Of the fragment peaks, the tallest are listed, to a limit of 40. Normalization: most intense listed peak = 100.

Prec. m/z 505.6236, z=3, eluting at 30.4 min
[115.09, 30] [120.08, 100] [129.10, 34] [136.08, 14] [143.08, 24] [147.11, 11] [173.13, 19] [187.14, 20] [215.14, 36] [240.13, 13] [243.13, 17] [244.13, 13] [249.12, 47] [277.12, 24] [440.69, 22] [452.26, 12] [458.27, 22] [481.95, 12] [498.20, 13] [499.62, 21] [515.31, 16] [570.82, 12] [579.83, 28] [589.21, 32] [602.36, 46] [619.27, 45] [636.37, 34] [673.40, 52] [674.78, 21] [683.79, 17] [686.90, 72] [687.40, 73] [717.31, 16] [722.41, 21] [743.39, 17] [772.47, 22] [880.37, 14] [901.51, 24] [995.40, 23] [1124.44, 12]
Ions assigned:
- 687.40: y12(2+) 13C
- 686.90: y12(2+)
- 673.40: y6
- 602.36: y5
- 215.14: internal-TL
- 129.10: y1-H2O
- 636.37: y11(2+)
- 115.09: a2
- 579.83: y10(2+)
- 901.51: y8
- 143.08: b2
- 772.47: y7
- 458.27: y12(3+)
- 722.41: y13(2+)
- 499.62: precursor-H2O(3+)
- 187.14: internal-TL-CO
- 743.39: b7
- 243.13: internal-LE
- 515.31: y9(2+)
- 244.13: b3
- 481.95: y13(3+)
- 570.82: y10-H2O(2+)
- 147.11: y1
Candidate peptides:
1. AATLEKEVAGLREK - 0.99
PTMs: none; Calculated mass: 1513.8464 Da; Precursor error: +1.7 ppm; Backbone bonds with an ion: 10 of 13; Source protein: Tuftelin (TUFT1, Q9NNX1); Species: Homo sapiens; Residues the ladder does not order: G10-E13

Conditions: Species sampled: Homo sapiens. Cleaved with trypsin. The spectra were recorded with HCD fragmentation.